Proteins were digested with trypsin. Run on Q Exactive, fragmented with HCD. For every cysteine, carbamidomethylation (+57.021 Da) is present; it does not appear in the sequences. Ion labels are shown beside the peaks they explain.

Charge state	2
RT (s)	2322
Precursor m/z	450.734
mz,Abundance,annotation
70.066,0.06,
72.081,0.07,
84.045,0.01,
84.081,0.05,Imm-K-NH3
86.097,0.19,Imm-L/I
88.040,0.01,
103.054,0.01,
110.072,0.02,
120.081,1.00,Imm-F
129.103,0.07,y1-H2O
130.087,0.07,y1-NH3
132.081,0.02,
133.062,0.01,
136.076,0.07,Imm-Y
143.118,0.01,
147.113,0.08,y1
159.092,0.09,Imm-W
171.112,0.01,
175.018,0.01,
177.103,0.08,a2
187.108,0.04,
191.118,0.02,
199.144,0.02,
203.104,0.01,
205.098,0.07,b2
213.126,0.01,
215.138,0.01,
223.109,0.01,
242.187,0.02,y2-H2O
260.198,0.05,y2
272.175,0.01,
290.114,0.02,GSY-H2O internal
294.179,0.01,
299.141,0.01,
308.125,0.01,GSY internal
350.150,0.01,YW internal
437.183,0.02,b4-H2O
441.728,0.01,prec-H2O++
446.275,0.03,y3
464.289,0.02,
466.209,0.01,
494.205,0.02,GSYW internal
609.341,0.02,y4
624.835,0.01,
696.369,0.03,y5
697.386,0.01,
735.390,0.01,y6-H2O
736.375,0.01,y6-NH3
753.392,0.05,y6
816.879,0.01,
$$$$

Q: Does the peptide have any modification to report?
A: No, none.

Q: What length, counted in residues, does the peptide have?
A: Number of residues: 7.

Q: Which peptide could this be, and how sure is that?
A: FGSYWIK
ID confidence: 0.99